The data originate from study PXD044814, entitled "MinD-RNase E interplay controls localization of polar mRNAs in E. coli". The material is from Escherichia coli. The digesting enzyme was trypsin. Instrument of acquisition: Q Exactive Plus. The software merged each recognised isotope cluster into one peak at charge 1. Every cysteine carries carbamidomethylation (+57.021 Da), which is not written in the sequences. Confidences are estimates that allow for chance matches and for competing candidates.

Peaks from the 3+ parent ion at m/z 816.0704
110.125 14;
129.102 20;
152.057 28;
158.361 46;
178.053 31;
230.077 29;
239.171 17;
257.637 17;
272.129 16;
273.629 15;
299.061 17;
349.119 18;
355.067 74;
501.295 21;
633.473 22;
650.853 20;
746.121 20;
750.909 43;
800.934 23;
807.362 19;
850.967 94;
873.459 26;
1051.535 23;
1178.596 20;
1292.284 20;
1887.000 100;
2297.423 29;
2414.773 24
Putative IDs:
1) NDDNTWTVTVADLKNGTAQNIR (strong, 90%)
Modified residues: none | Formula: C102H164N32O38 | Error: +0.4 ppm | Backbone bonds with an ion: 7 of 21 | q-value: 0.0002 | Protein: Malate:quinone oxidoreductase (mqo, Q8XE45) | Position in protein: 239-260 | Neutral mass: 2445.189 Da | Order not shown by the fragments: N1-D2, N4-T5, T7-V8, T9-V10, A11-K14, N15-R22
Peak assignments: 230.077 [b2] | 650.853 [y12(2+)] | 750.909 [y14(2+)] | 850.967 [y16(2+)] | 873.459 [y8] | 1051.535 [y19(2+)] | 1887.000 [y17]